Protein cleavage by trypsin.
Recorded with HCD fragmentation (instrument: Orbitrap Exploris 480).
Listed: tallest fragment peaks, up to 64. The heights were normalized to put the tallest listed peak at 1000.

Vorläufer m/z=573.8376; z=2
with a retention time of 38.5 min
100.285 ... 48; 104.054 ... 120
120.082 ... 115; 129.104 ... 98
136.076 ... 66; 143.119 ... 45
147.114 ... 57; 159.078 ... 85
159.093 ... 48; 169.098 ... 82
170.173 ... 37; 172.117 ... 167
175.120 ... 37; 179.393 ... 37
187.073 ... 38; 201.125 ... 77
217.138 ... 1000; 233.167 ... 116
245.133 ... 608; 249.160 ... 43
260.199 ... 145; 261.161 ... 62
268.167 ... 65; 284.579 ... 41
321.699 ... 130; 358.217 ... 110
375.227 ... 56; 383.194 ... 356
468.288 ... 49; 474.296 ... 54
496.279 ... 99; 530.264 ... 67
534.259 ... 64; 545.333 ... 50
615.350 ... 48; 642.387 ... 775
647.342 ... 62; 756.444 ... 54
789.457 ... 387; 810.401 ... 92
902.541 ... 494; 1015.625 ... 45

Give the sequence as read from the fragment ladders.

The neutral mass calculated from the precursor m/z 573.8376 and charge 2+ is 1145.661 Da.

From the C-terminus, the y series, with water plus one proton (19.018) as its origin:
y1 147.114: +128.096 = K
y2 260.199: +113.085 = L/I
y3 375.227: +115.028 = D
y4 474.296: +99.069 = V
y5 545.333: +71.037 = A
y6 642.387: +97.054 = P
y7 789.457: +147.070 = F
y8 902.541: +113.084 = L/I
y9 1015.625: +113.084 = L/I
Last y ion to MH+: 131.04 = M

b series (read from the N-terminus; start 1.007, a proton):
b2 245.133: +244.126 = a gap that may be F + P, or L/I + M (this step gives no order)
b3 358.217: +113.084 = L/I

The spectrum matches MIIFPAVDIK, whose calculated mass is 1145.652 Da. Caveat: nothing in these steps tells L from I.

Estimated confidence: high, 99%
Marked peaks: imm M 104.05, imm F 120.08, y1-H2O 129.10, y1 147.11, int(PA) 169.10, a2 217.14, int(IF-CO) 233.17, b2 245.13, y2 260.20, int(IF) 261.16, int(PAV) 268.17, y6²⁺ 321.70, b3 358.22, y3 375.23, int(PAVD) 383.19, y4 474.30, int(PAVDI) 496.28, y5 545.33, y6 642.39, y7 789.46, y8 902.54, y9 1015.63